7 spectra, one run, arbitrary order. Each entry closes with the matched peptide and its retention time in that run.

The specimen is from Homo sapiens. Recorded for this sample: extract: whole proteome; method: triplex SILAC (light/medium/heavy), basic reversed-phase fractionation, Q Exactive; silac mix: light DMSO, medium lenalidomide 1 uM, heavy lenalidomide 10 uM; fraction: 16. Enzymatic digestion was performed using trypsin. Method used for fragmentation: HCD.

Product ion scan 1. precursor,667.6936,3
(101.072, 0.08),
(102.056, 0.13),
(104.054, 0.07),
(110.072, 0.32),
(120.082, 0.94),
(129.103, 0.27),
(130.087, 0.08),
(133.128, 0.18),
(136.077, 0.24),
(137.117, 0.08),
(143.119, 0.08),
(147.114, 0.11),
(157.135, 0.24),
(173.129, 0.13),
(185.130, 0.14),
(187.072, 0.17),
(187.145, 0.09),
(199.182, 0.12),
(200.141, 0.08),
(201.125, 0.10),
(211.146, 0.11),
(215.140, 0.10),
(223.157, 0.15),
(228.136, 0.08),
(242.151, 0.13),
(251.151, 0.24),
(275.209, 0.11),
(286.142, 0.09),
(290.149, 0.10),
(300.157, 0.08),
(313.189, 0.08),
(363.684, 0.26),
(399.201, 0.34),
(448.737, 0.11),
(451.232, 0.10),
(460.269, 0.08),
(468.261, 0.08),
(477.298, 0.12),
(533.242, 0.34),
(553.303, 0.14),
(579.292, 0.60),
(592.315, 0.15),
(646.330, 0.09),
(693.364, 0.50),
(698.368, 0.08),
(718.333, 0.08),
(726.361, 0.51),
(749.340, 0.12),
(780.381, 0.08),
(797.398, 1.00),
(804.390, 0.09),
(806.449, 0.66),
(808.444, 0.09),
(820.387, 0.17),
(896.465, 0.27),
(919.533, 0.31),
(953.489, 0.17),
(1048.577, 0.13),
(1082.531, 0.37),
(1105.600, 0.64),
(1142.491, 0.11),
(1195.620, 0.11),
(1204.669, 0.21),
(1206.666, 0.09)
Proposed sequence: HLAEQFAVGEIITDMAKK [99%]
Interpreted peaks:
- 101.072: Imm-Q
- 102.056: Imm-E
- 104.054: Imm-M
- 110.072: Imm-H
- 120.082: Imm-F
- 129.103: y1-H2O
- 130.087: y1-NH3
- 147.114: y1
- 157.135: int(LA-CO)
- 185.130: int(LA)
- 187.072: int(GE)
- 187.145: int(IT-CO)
- 200.141: int(AK)
- 215.140: int(IT)
- 223.157: a2
- 228.136: int(AVG)
- 251.151: b2
- 275.209: y2
- 286.142: int(VGE)
- 290.149: b5++
- 300.157: int(GEI)
- 363.684: b6++
- 399.201: b7++
- 448.737: b8++
- 451.232: b4
- 460.269: y8++
- 553.303: y10++
- 579.292: b5
- 592.315: y5
- 693.364: y6
- 698.368: a6
- 726.361: b6
- 797.398: b7
- 806.449: y7
- 896.465: b8
- 919.533: y8
- 953.489: b9
- 1048.577: y9
- 1082.531: b10
- 1105.600: y10
- 1195.620: b11
- 1204.669: y11
Eluted at 74.4 min

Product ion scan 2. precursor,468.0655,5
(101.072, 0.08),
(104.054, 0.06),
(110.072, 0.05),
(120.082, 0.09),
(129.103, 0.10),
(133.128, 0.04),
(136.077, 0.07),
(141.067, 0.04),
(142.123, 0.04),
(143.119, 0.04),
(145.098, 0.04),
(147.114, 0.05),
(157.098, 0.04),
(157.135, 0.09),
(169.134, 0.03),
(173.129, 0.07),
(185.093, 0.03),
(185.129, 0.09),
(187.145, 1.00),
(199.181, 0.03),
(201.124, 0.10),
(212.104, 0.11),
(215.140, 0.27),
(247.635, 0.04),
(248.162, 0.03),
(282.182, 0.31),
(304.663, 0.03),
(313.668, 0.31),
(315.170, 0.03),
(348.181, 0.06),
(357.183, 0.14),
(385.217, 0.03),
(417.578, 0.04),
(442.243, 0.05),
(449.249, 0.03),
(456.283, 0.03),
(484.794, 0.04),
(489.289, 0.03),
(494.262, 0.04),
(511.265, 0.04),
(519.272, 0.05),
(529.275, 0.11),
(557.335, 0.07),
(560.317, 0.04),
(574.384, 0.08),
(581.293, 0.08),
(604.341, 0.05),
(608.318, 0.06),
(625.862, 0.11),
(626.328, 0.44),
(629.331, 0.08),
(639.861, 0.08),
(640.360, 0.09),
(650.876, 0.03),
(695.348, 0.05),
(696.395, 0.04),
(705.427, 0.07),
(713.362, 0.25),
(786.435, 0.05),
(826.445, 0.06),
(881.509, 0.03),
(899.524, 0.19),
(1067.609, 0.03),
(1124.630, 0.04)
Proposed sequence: TILDKVKLDSPAGTALSPSGHTK [99%]
Interpreted peaks:
- 110.072: Imm-H
- 129.103: y1-H2O
- 147.114: y1
- 157.098: int(SP-CO)
- 157.135: int(AL-CO)
- 173.129: int(LS-CO)
- 185.093: int(SP)
- 185.129: int(AL)
- 187.145: a2
- 201.124: int(LS)
- 215.140: b2
- 248.162: y2
- 304.663: y6-H2O++
- 313.668: y6++
- 348.181: y7-H2O++
- 357.183: y7++
- 385.217: y3
- 442.243: y4
- 449.249: y9++
- 456.283: int(LDKV)
- 511.265: y5-H2O
- 519.272: y11-H2O++
- 529.275: y5
- 557.335: b10++
- 608.318: y6-H2O
- 626.328: y6
- 695.348: y7-H2O
- 713.362: y7
- 826.445: y8
Eluted at 53.7 min

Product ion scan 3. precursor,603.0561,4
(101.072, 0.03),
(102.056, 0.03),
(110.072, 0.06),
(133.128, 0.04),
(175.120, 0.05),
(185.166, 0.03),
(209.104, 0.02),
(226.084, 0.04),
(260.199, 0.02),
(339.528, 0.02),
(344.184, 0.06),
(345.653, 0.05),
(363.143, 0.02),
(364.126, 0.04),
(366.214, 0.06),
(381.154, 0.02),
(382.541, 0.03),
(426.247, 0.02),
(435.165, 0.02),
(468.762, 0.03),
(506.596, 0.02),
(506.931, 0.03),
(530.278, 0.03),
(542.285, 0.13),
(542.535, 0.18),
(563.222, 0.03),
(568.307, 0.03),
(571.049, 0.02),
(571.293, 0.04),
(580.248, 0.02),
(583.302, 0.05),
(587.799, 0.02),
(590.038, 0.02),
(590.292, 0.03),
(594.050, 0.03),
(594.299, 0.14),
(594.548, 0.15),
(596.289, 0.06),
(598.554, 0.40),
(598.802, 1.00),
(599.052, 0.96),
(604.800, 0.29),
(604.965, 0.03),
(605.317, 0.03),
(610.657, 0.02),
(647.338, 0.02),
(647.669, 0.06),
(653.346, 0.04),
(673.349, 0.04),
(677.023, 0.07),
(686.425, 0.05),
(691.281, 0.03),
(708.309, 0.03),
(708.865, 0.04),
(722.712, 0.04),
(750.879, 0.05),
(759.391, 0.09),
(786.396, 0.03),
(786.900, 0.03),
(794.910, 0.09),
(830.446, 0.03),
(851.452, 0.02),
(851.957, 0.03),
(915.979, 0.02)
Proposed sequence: QDHAQQLATAAEEREASLRER [99%]
Interpreted peaks:
- 101.072: a1
- 102.056: Imm-E
- 110.072: Imm-H
- 175.120: y1
- 209.104: int(HA)
- 226.084: b2-H2O
- 339.528: y8+++
- 345.653: b6-H2O++
- 363.143: b3-H2O
- 364.126: b3-NH3
- 366.214: y6++
- 381.154: b3
- 382.541: y9+++
- 435.165: b4-NH3
- 506.596: y13+++
- 506.931: y13+++ iso1
- 530.278: y14+++
- 542.285: y19++++
- 542.535: y19++++ iso1
- 563.222: b5-NH3
- 580.248: b5
- 598.554: p-H2O++++
- 598.802: p-NH3++++
- 599.052: p-NH3++++ iso1
- 610.657: y16+++
- 653.346: y17+++
- 673.349: y11++
- 677.023: y18+++
- 691.281: b6-NH3
- 708.309: b6
- 708.865: y12++
- 722.712: y19+++
- 750.879: y13-NH3++
- 759.391: y13++
- 786.396: y14-NH3++
- 786.900: y14-NH3++ iso1
- 794.910: y14++
- 851.452: y15++
- 851.957: y15++ iso1
Eluted at 40.3 min

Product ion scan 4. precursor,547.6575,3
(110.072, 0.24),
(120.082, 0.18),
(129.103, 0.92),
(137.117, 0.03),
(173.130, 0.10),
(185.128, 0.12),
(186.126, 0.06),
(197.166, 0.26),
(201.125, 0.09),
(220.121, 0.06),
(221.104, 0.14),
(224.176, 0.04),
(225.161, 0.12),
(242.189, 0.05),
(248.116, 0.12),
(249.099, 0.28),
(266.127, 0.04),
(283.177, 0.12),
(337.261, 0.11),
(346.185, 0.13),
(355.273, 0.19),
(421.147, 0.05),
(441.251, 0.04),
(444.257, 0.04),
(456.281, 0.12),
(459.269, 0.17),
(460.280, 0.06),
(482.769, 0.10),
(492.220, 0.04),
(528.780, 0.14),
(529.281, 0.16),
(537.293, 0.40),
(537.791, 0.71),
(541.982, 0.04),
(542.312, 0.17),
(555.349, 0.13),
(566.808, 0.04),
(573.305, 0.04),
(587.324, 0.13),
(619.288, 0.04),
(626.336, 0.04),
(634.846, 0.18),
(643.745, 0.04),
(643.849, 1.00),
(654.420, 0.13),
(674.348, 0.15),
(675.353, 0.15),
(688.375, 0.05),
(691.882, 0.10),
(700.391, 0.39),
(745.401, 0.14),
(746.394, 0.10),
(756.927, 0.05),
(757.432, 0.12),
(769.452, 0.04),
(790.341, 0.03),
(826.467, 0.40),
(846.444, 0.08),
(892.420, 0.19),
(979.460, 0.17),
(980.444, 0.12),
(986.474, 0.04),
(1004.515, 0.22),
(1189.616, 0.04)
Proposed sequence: KLLPGKGTTGTQLNGR [99%]
Interpreted peaks:
- 224.176: b2-H2O
- 225.161: b2-NH3
- 242.189: b2
- 283.177: int(PGK)
- 337.261: b3-H2O
- 346.185: y3
- 355.273: b3
- 459.269: y4
- 541.982: p-NH3+++
- 566.808: y11++
- 587.324: y5
- 634.846: y13-H2O++
- 643.849: y13++
- 688.375: y6
- 691.882: y14-NH3++
- 700.391: y14++
- 745.401: y7
- 756.927: y15++
- 846.444: y8
- 1004.515: y10
- 1189.616: y12
Eluted at 23.9 min

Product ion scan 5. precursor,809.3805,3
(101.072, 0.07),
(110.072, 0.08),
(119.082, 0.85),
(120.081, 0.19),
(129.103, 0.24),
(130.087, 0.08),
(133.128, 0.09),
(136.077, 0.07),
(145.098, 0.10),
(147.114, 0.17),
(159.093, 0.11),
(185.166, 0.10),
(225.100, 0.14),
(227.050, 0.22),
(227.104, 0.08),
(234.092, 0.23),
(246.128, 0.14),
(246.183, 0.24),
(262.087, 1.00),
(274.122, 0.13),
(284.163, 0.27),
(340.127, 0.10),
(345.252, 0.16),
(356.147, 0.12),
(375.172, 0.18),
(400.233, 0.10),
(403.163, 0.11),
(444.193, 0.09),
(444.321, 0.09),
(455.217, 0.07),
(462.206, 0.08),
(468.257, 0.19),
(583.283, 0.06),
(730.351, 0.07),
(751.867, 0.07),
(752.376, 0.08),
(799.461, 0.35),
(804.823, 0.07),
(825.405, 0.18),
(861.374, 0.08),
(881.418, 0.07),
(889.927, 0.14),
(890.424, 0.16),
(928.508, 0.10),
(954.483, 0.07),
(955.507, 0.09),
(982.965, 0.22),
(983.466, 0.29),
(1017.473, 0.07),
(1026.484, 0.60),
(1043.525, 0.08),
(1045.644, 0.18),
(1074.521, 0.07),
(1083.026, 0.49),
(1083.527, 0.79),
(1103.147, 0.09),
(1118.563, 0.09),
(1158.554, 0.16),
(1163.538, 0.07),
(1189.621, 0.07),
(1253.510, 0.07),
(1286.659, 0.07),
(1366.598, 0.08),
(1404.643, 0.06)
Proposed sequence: TC[Carbamidomethyl]LSWEFSEKDDEPEEVVVK [99%]
Interpreted peaks:
- 120.081: Imm-F
- 129.103: y1-H2O
- 130.087: y1-NH3
- 147.114: y1
- 159.093: Imm-W
- 227.104: int(EP)
- 234.092: a2
- 246.128: int(C[Carbamidomethyl]L-CO)
- 246.183: y2
- 262.087: b2
- 274.122: int(C[Carbamidomethyl]L)
- 345.252: y3
- 356.147: int(EPE)
- 375.172: b3
- 400.233: y7++
- 403.163: int(SWE)
- 444.193: b4-H2O
- 444.321: y4
- 455.217: int(PEEV)
- 462.206: b4
- 751.867: y13++
- 799.461: y7
- 825.405: y14++
- 881.418: y15-NH3++
- 889.927: y15++
- 890.424: y15++ iso1
- 928.508: y8
- 982.965: y16++
- 983.466: y16++ iso1
- 1017.473: y17-H2O++
- 1026.484: y17++
- 1043.525: y9
- 1074.521: y18-NH3++
- 1083.026: y18++
- 1083.527: y18++ iso1
- 1158.554: y10
- 1286.659: y11
Eluted at 64.5 min

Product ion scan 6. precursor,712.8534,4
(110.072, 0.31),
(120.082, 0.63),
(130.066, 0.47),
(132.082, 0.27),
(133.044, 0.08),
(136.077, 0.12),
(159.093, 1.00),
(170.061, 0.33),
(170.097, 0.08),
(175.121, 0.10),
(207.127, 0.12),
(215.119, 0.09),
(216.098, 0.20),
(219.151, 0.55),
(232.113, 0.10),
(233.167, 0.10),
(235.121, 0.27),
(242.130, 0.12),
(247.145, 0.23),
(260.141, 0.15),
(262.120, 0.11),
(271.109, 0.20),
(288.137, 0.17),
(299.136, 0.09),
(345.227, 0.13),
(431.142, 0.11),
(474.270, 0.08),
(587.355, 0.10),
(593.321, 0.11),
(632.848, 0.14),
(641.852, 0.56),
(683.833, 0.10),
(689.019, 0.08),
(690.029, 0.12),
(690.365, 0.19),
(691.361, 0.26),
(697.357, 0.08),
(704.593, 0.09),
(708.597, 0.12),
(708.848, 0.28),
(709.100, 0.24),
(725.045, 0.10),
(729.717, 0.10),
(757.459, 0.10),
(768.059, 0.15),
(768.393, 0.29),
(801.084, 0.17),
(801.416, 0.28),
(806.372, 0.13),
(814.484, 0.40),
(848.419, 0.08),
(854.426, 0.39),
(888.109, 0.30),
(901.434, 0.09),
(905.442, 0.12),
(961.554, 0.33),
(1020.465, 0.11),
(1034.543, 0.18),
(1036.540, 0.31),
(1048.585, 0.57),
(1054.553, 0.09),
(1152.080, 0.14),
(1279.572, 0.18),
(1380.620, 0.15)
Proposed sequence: WTC[Carbamidomethyl]VDVYERDLEPHSFGGLLEGIR [99%]
Interpreted peaks:
- 110.072: Imm-H
- 120.082: Imm-F
- 133.044: Imm-C(cam)
- 136.077: Imm-Y
- 159.093: Imm-W
- 175.121: y1
- 207.127: int(PH-CO)
- 235.121: int(PH)
- 260.141: a2
- 262.120: int(FGG)
- 288.137: b2
- 345.227: y3
- 474.270: y4
- 587.355: y5
- 593.321: y11++
- 632.848: y12-H2O++
- 641.852: y12++
- 708.597: p-NH3++++
- 708.848: p-NH3++++ iso1
- 709.100: p-NH3++++ iso2
- 729.717: y19+++
- 757.459: y7
- 768.059: y20+++
- 768.393: y20+++ iso1
- 801.084: y21+++
- 801.416: y21+++ iso1
- 814.484: y8
- 854.426: y22+++
- 888.109: y23+++
- 961.554: y9
- 1048.585: y10
Eluted at 82.7 min

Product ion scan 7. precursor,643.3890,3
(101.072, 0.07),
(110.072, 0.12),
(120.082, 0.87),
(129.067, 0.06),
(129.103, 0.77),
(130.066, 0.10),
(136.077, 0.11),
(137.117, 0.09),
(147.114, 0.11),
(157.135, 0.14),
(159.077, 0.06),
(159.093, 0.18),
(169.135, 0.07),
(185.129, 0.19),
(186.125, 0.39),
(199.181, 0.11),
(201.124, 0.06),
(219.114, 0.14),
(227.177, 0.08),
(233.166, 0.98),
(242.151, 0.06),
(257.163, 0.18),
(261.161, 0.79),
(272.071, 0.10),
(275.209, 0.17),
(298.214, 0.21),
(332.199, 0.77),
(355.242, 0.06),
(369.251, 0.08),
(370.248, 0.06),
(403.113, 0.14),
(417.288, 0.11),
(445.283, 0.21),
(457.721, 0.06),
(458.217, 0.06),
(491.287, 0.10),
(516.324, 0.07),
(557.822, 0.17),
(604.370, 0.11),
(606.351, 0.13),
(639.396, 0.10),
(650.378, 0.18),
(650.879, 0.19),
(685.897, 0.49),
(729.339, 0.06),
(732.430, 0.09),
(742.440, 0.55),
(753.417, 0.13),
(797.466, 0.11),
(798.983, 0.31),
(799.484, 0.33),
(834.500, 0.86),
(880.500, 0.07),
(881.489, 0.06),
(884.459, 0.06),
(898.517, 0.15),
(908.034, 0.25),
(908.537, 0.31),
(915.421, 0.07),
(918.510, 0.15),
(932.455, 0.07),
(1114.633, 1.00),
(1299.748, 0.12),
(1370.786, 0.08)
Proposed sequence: IFALLAGKPVWQLSEKK [99%]
Interpreted peaks:
- 101.072: Imm-Q
- 120.082: Imm-F
- 129.067: int(AG)
- 129.103: y1-H2O
- 147.114: y1
- 157.135: int(AL-CO)
- 159.093: Imm-W
- 185.129: int(AL)
- 186.125: int(GK)
- 199.181: int(LL-CO)
- 201.124: int(LS)
- 219.114: int(FA)
- 227.177: int(LL)
- 233.166: a2
- 242.151: int(QL)
- 257.163: int(AGK)
- 261.161: b2
- 275.209: y2
- 298.214: int(ALL)
- 332.199: b3
- 369.251: int(ALLA)
- 370.248: int(LAGK)
- 417.288: a4
- 445.283: b4
- 491.287: y4
- 557.822: y9++
- 604.370: y5
- 650.378: y11++
- 650.879: y11++ iso1
- 685.897: y12++
- 732.430: y6
- 742.440: y13++
- 798.983: y14++
- 799.484: y14++ iso1
- 834.500: y15++
- 908.034: y16++
- 908.537: y16++ iso1
- 918.510: y7
- 1114.633: y9
- 1299.748: y11
- 1370.786: y12
Eluted at 72.2 min